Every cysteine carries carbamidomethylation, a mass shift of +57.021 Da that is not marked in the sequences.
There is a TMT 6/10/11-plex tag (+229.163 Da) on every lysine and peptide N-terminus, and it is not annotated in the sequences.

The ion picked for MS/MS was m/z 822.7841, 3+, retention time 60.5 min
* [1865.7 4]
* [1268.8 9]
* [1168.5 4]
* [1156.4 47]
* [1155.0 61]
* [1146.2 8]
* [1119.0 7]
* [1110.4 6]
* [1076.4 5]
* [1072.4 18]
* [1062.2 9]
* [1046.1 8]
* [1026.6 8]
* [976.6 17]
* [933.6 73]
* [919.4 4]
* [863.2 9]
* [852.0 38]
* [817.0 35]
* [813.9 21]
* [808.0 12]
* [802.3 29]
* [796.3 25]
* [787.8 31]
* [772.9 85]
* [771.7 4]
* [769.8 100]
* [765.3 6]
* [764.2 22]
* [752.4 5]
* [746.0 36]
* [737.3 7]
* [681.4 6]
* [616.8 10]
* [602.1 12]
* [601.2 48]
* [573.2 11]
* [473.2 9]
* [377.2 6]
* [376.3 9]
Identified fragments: 376.3 = y1 +K, 764.2 = y4 +YPQ, 863.2 = y5 +V, 976.6 = y6 +I, 752.4 = y10(2+), 1026.6 = y15(2+), 1062.2 = y16(2+) +A, 1076.4 = b8, 616.8 = b9(2+) +R, 681.4 = b10(2+) +E, 746.0 = b11(2+) +E, 802.3 = b12(2+) +I, 852.0 = b13(2+) +V, 1046.1 = b16(2+) +YPQ, 573.2 = a4, 601.2 = y3 or b4, 933.6 = y13(2+) or b14(2+), 817.0 = p-18(3+), 765.3 = y4 isotope
Likeliest peptide: NAGENTFLREEIVYPQK
ID confidence: 99%
Elemental formula: C105[13C]8H178N26[15N]2O33
Theoretical neutral mass: 2465.3320 Da
Precursor error: -0.6 ppm
Order not shown by the fragments: G3-F7, Y14-Q16

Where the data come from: The specimen is from Mus musculus. Protein cleavage by trypsin. Frag. method: CID. Low-resolution MS/MS; allow 0.5 m/z on fragment masses.